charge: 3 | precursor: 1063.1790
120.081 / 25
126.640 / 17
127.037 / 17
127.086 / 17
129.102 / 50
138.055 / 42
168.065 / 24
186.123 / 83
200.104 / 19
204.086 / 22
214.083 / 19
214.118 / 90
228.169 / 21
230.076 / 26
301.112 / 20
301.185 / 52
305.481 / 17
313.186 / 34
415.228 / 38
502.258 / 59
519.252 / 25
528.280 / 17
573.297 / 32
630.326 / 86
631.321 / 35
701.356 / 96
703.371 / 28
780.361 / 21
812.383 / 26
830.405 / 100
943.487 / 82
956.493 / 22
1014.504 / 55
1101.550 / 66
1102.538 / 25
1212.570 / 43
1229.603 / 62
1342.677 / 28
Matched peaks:
301.185: y3
415.228: y4
502.258: y5
573.297: y6
630.326: y7
701.356: y8
830.405: y9
943.487: y10
1014.504: y11
1101.550: y12
1229.603: y13
1342.677: y14
214.118: b2
313.186: b3
703.371: b6
129.102: y1-H2O
812.383: y9-H2O
1212.570: y13-NH3
186.123: a2
228.169: int(VK)
230.076: int(DN)
301.112: int(ADN)
120.081: imm F
ID: NVVKDFGADNTGQNDAAGAIQSAIEAGASNGPK
Confidence in the match: strong
Modifications: none
Precursor error: -0.8 ppm

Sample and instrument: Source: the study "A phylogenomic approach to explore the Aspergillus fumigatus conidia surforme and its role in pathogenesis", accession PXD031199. Sample details: material: conidial surface peptides (trypsin shaving); medium: potato dextrose agar. Proteins were proteolysed with trypsin. Note that the instrument was Q Exactive HF.